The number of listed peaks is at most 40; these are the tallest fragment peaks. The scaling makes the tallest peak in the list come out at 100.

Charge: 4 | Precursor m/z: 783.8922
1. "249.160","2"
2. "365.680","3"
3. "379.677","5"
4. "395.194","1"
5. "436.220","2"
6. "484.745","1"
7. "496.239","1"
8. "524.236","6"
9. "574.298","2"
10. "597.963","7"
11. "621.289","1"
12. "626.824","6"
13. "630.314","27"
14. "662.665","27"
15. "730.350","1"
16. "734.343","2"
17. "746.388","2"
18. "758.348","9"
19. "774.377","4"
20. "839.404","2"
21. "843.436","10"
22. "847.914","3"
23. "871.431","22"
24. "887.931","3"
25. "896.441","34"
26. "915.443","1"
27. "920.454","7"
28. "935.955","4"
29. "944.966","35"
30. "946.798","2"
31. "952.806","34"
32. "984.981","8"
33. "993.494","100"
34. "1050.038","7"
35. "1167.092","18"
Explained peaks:
- y6, 574.30
- y8 +AE, 774.38
- y9 +P, 871.43
- y9++, 436.22
- y12++ +PQR, 626.82
- y16++, 847.91
- y17++ +P, 896.44
- y17+++, 597.96
- y18++ +P, 944.97
- y18+++, 630.31
- y19++ +P, 993.49
- y19+++, 662.67
- y20++ +L, 1050.04
- y22++ +PH, 1167.09
- y26+++, 920.45
- y27+++ +P, 952.81
- y16-NH3++, 839.40
- y17-NH3++, 887.93
- y18-H2O++, 935.96
- y19-NH3++, 984.98
- a2, 249.16
- int(PPAE), 395.19
- int(PPAEE), 524.24
- int(PPAEEP), 621.29
Top hit: YIPPAEEPHLPPPQGQEPQRPAESPAGSR
Assignment confidence: 0.90
Other possibilities: none
Formula: C138H210N40O44; Mass error: -0.9 ppm; Share of listed intensity explained: 91%; Bond coverage: 12 of 28; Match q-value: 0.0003; Species: Toxoplasma gondii; Residues whose order the peaks leave open: Y1-I2, P4-E7, P8-H9, Q14-E17, P18-R20, A22-E23, S24-R29

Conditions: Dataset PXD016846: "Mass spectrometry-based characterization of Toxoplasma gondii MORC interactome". Organisms in this study: Toxoplasma gondii RH and Toxoplasma gondii PRU. Proteins were digested with trypsin.